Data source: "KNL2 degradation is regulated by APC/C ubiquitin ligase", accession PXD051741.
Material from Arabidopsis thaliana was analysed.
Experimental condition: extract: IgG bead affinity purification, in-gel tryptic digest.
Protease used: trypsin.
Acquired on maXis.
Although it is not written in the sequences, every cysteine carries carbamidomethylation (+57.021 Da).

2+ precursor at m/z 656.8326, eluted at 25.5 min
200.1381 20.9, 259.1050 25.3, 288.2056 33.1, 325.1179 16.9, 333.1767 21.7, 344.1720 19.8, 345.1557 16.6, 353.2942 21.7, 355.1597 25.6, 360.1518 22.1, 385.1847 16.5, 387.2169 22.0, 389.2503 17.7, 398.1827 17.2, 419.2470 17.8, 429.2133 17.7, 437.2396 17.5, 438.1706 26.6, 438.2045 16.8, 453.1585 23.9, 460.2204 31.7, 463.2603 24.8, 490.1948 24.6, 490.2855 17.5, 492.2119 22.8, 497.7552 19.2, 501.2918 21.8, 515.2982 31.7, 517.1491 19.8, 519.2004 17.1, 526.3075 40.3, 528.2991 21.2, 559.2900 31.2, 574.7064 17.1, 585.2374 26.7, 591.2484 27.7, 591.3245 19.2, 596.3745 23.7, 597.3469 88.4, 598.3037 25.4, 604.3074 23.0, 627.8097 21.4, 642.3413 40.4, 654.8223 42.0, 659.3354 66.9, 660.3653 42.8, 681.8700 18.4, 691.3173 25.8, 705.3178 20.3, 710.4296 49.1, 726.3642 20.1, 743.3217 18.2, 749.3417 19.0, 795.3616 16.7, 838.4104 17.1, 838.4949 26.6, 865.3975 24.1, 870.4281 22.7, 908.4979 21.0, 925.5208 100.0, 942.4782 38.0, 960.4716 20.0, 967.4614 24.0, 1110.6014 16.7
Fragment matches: y2 at 288.2056, SGQS internal at 360.1518, y3 at 389.2503, y8^2 at 463.2603, y4 at 526.3075, y5 at 597.3469, y6 at 710.4296, y7 at 838.4949, y8-NH3 at 908.4979, y8 at 925.5208, y10 at 1110.6014
Putative peptide: DSGQSQLAHTLR
Certainty: 0.99
Matched intensity: 26%; Cleavages seen: 8 of 11